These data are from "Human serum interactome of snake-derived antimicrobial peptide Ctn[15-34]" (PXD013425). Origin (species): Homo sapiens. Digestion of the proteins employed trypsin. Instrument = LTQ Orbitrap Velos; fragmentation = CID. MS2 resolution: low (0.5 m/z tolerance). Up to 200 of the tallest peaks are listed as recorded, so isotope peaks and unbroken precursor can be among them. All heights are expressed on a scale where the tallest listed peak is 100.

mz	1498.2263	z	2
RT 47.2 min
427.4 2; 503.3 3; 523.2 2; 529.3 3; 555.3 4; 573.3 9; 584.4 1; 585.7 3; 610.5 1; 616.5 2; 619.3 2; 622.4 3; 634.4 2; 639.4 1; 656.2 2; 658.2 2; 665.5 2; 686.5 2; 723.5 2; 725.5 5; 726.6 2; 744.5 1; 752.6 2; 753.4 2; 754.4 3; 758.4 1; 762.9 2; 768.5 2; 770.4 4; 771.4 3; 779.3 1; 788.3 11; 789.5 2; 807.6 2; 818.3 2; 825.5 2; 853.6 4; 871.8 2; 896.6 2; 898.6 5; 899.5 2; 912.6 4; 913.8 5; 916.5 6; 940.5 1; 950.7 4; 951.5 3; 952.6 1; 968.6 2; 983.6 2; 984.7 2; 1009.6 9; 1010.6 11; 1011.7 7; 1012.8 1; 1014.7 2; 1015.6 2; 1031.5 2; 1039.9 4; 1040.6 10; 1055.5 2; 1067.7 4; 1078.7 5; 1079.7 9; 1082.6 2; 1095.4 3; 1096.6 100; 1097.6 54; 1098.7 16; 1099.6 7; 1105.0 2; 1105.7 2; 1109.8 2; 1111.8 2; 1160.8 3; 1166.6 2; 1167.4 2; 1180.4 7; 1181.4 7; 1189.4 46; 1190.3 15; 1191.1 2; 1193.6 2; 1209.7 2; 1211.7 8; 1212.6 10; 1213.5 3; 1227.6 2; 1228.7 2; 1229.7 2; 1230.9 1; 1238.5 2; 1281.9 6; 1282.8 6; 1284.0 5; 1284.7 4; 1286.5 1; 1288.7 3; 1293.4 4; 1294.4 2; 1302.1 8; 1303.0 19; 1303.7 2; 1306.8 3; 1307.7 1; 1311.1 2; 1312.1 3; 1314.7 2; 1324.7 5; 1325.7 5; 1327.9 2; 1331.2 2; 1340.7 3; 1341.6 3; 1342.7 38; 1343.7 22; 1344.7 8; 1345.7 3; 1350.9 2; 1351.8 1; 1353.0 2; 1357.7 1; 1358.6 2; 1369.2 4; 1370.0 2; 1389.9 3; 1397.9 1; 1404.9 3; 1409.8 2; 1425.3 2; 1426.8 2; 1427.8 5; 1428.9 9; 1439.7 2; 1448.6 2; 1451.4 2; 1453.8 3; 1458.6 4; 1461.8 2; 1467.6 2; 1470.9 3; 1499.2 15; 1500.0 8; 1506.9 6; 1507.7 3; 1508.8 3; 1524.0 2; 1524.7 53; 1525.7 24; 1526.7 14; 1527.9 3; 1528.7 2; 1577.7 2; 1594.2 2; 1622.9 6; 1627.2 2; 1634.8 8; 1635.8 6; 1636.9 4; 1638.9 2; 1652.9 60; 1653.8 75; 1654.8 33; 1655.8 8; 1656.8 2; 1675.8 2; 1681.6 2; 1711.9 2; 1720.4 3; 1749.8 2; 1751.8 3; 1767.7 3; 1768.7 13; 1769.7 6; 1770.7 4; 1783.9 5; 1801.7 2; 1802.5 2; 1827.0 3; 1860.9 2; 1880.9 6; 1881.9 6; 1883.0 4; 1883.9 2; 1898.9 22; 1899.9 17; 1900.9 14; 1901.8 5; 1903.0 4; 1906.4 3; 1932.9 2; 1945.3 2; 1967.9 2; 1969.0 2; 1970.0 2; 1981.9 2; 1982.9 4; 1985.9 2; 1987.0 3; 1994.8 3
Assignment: GMADQDGLKPTIDKPSEDSPPLEMLGPR selected as M+1
Confidence: about even
Also possible: none found
Precursor neutral mass: 2994.438 Da (M+1 peak)
Identified fragments: 503.3 b5, 555.3 y5-H2O, 573.3 y5, 788.3 b8, 789.5 b8 13C, 912.6 y8, 916.5 b9, 1009.6 y9, 1096.6 y10, 1097.6 y10 13C, 1189.4 y22++, 1211.7 y11, 1324.7 b13-H2O, 1340.7 y12, 1341.6 y12 13C, 1342.7 b13, 1343.7 b13 13C, 1427.8 y13, 1524.7 y14, 1525.7 y14 13C, 1634.8 y15-H2O, 1652.9 y15, 1653.8 y15 13C, 1749.8 y16-H2O, 1783.9 b17, 1898.9 b18, 1899.9 b18 13C